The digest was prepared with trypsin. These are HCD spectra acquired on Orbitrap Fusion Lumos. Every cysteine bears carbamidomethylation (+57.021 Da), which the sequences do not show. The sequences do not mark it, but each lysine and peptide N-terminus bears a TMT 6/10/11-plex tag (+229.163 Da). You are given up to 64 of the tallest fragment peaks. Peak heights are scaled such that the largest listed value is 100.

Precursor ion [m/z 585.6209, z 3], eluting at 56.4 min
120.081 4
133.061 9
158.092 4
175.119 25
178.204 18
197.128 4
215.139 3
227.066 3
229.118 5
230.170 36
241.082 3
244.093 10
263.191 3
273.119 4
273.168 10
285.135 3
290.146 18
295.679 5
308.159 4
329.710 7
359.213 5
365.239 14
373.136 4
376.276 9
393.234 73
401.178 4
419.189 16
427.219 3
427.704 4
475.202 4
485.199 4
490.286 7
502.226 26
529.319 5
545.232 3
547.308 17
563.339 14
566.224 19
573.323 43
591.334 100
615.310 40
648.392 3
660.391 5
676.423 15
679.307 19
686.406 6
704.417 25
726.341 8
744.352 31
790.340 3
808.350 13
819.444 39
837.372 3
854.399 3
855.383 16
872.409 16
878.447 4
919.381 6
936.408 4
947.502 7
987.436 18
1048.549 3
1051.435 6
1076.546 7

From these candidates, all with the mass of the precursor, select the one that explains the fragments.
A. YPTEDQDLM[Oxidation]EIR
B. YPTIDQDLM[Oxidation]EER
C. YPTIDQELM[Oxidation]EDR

Answer: C
b and y ions matched to peaks: 4 for A, 10 for B and 15 for C.

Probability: 99%
Explained peaks: 591.334 b3+, 393.234 b1+, 573.323 b3-H2O+, 615.310 y5-CH4SO+, 819.444 b5+, 230.170 cleaved tag, 744.352 y6-CH4SO+, 502.226 y4-CH4SO+, 704.417 b4+, 175.119 y1+, 679.307 y5+, 566.224 y4+, 987.436 y8-CH4SO+, 290.146 y2+, 419.189 y3+, 872.409 y7-CH4SO+, 676.423 a4+, 365.239 a1+, 563.339 a3+, 808.350 y6+, 244.093 internal DQ, 947.502 b6+, 1076.546 b7+, 490.286 b2+, 919.381 y7-NH3+, 1051.435 y8+, 686.406 b4-H2O+, 229.118 internal ID, 373.136 internal DQE, 273.119 y2-NH3+, 158.092 y1-NH3+, 401.178 y3-H2O+, 936.408 y7+, 197.128 internal TI-H2O, 427.219 internal PTID, 790.340 y6-H2O+, 1048.549 a7+, 215.139 internal TI